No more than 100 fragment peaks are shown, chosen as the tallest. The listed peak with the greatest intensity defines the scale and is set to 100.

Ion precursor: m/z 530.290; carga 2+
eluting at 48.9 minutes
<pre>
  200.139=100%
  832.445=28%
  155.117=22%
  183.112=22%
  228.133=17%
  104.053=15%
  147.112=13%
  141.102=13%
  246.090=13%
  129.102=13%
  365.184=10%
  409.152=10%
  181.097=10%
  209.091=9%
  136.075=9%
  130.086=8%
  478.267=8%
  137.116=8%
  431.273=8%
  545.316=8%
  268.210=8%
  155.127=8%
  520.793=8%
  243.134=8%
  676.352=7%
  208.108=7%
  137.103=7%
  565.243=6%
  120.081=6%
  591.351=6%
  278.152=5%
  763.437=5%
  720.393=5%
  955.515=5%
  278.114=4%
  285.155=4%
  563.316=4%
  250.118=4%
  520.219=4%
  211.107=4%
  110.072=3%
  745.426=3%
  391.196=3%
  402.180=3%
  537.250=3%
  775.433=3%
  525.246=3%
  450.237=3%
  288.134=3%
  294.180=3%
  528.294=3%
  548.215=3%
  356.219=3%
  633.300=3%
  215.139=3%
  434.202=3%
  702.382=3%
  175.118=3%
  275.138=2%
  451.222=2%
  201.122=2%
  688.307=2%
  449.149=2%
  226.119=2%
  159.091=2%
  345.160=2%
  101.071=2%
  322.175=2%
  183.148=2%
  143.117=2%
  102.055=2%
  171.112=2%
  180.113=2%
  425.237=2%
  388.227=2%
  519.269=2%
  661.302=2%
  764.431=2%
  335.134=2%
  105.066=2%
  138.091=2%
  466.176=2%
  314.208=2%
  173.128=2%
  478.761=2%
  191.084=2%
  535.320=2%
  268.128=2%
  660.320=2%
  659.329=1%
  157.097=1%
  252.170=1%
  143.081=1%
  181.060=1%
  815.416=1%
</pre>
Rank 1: NIGVMNYLK[+8.0142], probability 99%
Modified residues: a heavy SILAC label on K9
Theoretical neutral mass: 1058.5674 Da
Intensity explained: 43%
Peak identities: 200.139 a2, 832.445 y7, 228.133 b2, 104.053 imm. M, 409.152 int MNY, 136.075 imm. Y, 137.116 y1-H2O, 431.273 y3, 545.316 y4, 268.210 y2, 155.127 y1, 676.352 y5, 285.155 b3, 211.107 b2-NH3, 391.196 int NYL, 402.180 int GVMN, 288.134 int GVM, 528.294 y4-NH3, 345.160 int VMN, 268.128 b3-NH3, 659.329 y5-NH3, 815.416 y7-NH3

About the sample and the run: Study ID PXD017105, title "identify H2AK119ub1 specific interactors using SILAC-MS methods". The biological source of the sample is Homo sapiens. SILAC-labelled 293T nuclear extract; pull-down with biotinylated H2A or H2AK119ub1 mononucleosomes on streptavidin beads; light and heavy eluates combined, in-gel digested; nano-LC-MS/MS on Easy nLC 1000 with Q Exactive. The sample: strain: HEK293T; material: nuclear extract pull-down; extract: mononucleosome pull-down, in-gel digest; bait: H2AK119ub1 mononucleosome and unmodified H2A mononucleosome mixed. Protease: trypsin. Fragmentation: HCD; instrument: Q Exactive.